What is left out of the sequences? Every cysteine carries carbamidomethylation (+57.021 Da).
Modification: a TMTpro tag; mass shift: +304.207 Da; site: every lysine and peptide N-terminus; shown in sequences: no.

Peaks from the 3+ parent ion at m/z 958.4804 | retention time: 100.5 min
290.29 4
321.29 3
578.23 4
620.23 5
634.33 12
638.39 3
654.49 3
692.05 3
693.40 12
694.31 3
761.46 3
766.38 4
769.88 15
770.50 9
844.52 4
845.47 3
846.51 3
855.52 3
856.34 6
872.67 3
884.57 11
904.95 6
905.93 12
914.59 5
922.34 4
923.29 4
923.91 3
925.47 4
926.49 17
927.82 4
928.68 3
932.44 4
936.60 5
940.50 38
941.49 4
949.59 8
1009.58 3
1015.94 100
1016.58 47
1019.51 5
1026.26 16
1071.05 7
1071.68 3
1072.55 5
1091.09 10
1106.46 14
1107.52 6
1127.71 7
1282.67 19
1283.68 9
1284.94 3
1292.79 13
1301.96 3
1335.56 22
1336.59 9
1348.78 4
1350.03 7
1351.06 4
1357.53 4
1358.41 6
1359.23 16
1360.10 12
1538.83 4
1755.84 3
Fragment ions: y2 +DR = 290.29, y6 = 620.23, y11 = 1538.83, y11^2 = 769.88, y15^2 = 927.82, y17^2 +YY = 1091.09, b2 +CI = 578.23, b3 +D = 693.40, b4 +Y = 856.34, b5 +Y = 1019.51, b9 = 1335.56, b13^2 = 1071.05, b14^2 +I = 1127.71, b18^2 = 1292.79, b19^2 +D = 1350.03, b11-H2O^2 = 923.91, b10^2 or y14^2 = 884.57, b6 or y10 = 1106.46, b3 13C = 694.31, b9 13C = 1336.59
Shortlist:
#1 CIDYYSGGDKPYLISGADDR (99%)
Mods: only the fixed ones; Formula: C114[13C]14H195N27[15N]4O41S; Mass error: -0.2 ppm; Share of listed intensity explained: 28%; Backbone bonds with an ion: 9 of 19

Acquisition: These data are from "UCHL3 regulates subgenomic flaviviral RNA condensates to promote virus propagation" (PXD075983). This sample is of Homo sapiens origin. Experimental condition: strain: HEK293; material: streptavidin pulldown of cell lysate; extract: biotinylated proteins (BASU proximity labelling, streptavidin enrichment); mixed conditions: ZIKV sfRNA-BoxB or control RNA motif, Zika virus or mock infection. Cleaved with trypsin. The measurements used Q Exactive HF as the mass spectrometer and CID for fragmentation. Low-resolution MS/MS; allow 0.5 m/z on fragment masses.